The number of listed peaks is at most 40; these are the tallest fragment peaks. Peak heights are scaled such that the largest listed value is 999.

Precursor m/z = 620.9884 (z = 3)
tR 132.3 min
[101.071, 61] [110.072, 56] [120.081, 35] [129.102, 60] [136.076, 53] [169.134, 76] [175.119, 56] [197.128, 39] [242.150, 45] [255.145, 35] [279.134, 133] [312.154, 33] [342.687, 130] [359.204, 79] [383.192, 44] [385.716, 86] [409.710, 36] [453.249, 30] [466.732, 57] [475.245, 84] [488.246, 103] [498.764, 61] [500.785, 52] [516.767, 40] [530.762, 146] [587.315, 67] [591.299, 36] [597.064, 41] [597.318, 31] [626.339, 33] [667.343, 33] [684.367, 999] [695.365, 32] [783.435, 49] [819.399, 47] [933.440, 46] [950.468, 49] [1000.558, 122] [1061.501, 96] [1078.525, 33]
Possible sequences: {"QSIAAHLDNQVPVESPR": "90%"}
Molecular formula: C79H129N25O27 | Error: -3.0 ppm | Matched intensity: 72% | Bonds covered: 7 of 16 | From protein: Small ribosomal subunit protein mS29 (DAP3, P51398) | Protein's organism: Homo sapiens | Residues the ladder does not order: Q1-N9, S15-P16
Explained peaks:
| m/z | ion |
|---|---|
| 175.119 | y1+ |
| 359.204 | y3+ |
| 488.246 | y4+ |
| 587.315 | y5+ |
| 684.367 | y6+ |
| 342.687 | y6++ |
| 783.435 | y7+ |
| 950.468 | b9+ |
| 1078.525 | b10+ |
| 255.145 | y2-NH3+ |
| 667.343 | y6-NH3+ |
| 312.154 | b3-NH3+ |
| 383.192 | b4-NH3+ |
| 453.249 | b5-H2O+ |
| 819.399 | b8-NH3+ |
| 409.710 | b8-H2O++ |
| 933.440 | b9-NH3+ |
| 466.732 | b9-H2O++ |
| 1061.501 | b10-NH3+ |
| 530.762 | b10-H2O++ |
| 101.071 | a1+ |
| 169.134 | int VP-CO |
| 197.128 | int VP |
| 110.072 | imm. H |

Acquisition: The specimen is from Homo sapiens. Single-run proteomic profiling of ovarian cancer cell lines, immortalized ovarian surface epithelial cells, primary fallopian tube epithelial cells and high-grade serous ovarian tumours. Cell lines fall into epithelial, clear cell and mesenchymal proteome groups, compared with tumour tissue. Recorded for this sample: material: cell line; strain: PEO1. enzyme=trypsin. The experiment used HCD for fragmentation.